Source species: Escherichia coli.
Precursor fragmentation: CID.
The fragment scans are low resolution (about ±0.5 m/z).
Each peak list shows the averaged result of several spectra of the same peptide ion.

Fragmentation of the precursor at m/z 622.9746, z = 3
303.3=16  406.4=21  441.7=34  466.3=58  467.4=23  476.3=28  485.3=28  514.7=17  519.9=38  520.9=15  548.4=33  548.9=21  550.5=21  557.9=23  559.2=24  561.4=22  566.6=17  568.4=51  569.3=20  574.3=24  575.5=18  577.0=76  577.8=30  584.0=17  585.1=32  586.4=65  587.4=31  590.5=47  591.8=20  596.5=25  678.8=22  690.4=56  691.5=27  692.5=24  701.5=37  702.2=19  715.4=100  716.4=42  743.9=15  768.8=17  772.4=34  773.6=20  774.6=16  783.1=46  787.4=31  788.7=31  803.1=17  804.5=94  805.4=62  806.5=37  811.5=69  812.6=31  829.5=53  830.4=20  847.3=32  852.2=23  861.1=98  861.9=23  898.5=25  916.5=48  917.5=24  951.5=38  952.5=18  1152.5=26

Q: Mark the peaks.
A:
303.3  y(3) +GVK
466.3  y(4) +Y
690.4  y(6) +SH
804.5  y(7) +N
951.5  y(8) +F
476.3  y(8)++
519.9  y(9)++ +S
548.4  y(10)++ +G
1152.5  y(11) +G
577.0  y(11)++
485.3  b(4)
586.4  b(5) +T
715.4  b(6) +E
772.4  b(7) +G
829.5  b(8) +G
916.5  b(9) +S
701.5  b(13)++
783.1  b(14)++ +Y
811.5  b(15)++ +G
861.1  b(16)++ +V
406.4  b(8)-H2O++
898.5  b(9)-H2O
467.4  y(4) isotope
587.4  b(5) isotope
691.5  y(6) isotope
716.4  b(6) isotope
773.6  b(7) isotope
805.4  y(7) isotope
830.4  b(8) isotope
917.5  b(9) isotope
952.5  y(8) isotope

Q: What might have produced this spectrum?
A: RITNTEGGSFNSHYGVK
Confidence: 99%